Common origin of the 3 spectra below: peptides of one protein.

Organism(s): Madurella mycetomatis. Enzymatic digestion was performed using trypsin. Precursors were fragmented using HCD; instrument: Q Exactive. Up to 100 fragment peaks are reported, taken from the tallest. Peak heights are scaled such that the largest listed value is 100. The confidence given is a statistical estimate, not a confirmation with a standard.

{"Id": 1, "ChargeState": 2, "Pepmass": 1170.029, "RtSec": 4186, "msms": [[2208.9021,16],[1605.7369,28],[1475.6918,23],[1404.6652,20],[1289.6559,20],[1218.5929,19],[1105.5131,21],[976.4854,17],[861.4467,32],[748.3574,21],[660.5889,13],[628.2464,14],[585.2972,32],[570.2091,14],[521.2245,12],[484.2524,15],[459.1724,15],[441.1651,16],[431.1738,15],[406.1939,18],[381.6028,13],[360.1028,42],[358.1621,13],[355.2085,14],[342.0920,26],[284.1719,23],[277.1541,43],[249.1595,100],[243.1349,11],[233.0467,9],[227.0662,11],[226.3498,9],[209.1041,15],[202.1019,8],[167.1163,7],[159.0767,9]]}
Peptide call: YIEDDVEADALEDLYTEAHK
Confidence: 0.99
What each peak is: 249.16 a2; 277.15 b2; 360.10 int(EDD); 861.45 y7; 585.30 y5; 342.09 int(EDD-H2O); 284.17 y2; 1475.69 y13; 1105.51 y9; 748.36 y6; 1289.66 y11; 1404.67 y12; 1218.59 y10; 406.19 b3; 976.49 y8; 209.10 int(AH); 459.17 int(EDDV); 484.25 y4; 355.21 y3; 358.16 int(IED); 521.22 b4; 243.13 int(IE)

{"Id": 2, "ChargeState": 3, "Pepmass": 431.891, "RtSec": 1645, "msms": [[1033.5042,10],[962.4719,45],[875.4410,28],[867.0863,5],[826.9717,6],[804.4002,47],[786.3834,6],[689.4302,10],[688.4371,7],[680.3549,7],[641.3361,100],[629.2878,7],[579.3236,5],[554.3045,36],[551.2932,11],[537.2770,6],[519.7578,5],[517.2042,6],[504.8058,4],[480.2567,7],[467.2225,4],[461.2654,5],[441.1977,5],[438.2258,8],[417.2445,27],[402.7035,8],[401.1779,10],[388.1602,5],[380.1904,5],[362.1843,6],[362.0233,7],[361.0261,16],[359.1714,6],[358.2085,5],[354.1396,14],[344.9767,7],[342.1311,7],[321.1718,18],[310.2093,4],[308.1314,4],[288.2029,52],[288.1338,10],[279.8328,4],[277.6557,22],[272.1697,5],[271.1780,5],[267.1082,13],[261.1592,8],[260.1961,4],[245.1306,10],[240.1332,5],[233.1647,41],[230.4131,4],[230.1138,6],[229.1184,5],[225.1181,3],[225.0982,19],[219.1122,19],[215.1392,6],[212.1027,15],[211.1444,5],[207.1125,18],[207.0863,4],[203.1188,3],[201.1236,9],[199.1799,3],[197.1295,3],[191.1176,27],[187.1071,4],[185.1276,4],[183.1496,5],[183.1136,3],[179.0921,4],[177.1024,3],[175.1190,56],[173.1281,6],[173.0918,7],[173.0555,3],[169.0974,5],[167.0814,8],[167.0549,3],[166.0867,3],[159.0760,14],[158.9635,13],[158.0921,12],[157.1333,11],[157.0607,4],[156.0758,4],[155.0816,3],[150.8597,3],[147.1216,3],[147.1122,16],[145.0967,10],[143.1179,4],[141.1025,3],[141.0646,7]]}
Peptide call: IFASAYSHELR
Confidence: 0.99
What each peak is: 641.34 y5; 175.12 y1; 288.20 y2; 804.40 y6; 962.47 y8; 233.16 a2; 554.30 y4; 875.44 y7; 191.12 int(FA-CO); 417.24 y3; 277.66 y4^2+; 225.10 int(SH); 219.11 int(FA); 321.17 y5^2+; 212.10 int(ASA-H2O); 159.08 int(AS); 354.14 int(SHE); 267.11 int(HE); 158.09 y1-NH3; 1033.50 y9; 438.23 y7^2+; 261.16 b2; 402.70 y6^2+; 141.06 int(AS-H2O); 537.28 y4-NH3; 362.18 int(HEL-H2O); 517.20 int(YSHE); 786.38 y6-H2O; 230.11 int(ASA); 271.18 y2-NH3; 388.16 int(YSH); 380.19 int(HEL); 467.22 int(SHEL); 207.09 int(SH-H2O)

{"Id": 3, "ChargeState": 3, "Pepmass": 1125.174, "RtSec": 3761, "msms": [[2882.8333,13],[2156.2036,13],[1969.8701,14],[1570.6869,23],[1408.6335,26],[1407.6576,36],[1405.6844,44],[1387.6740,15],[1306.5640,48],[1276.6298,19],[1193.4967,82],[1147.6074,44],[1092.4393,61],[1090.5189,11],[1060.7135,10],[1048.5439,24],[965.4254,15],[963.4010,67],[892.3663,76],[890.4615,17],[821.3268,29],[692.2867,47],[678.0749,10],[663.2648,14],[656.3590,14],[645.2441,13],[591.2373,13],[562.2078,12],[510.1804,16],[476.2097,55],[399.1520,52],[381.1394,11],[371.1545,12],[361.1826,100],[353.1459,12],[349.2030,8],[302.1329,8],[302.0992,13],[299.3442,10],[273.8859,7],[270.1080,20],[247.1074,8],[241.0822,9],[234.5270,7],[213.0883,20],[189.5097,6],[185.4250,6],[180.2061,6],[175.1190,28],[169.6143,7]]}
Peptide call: KLGLDESFTGVEEPDGEYTLTEAAETDDGER
Confidence: 0.99
What each peak is: 361.18 y3; 1193.50 y11; 892.37 y8; 963.40 y9; 1092.44 y10; 476.21 y4; 399.15 int(EPDG); 1306.56 y12; 692.29 y6; 1147.61 b11; 1405.68 b13; 821.33 y7; 175.12 y1; 1570.69 y14; 213.09 int(PD); 270.11 int(PDG); 1276.63 b12; 890.46 b8; 1387.67 b13-H2O; 663.26 int(PDGEYT); 656.36 b6; 591.24 y5; 302.10 int(DGE); 302.13 int(TEA)

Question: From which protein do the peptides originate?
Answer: Large ribosomal subunit protein uL18 C-terminal eukaryotes domain-containing protein (MMYC01_200310, A0A175WE75).

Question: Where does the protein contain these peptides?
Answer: IFASAYSHELR (74-84), KLGLDESFTGVEEPDGEYTLTEAAETDDGER (112-142), YIEDDVEADALEDLYTEAHK (229-248).

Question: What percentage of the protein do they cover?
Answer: Sequence coverage is 21% (62 of 301 residues).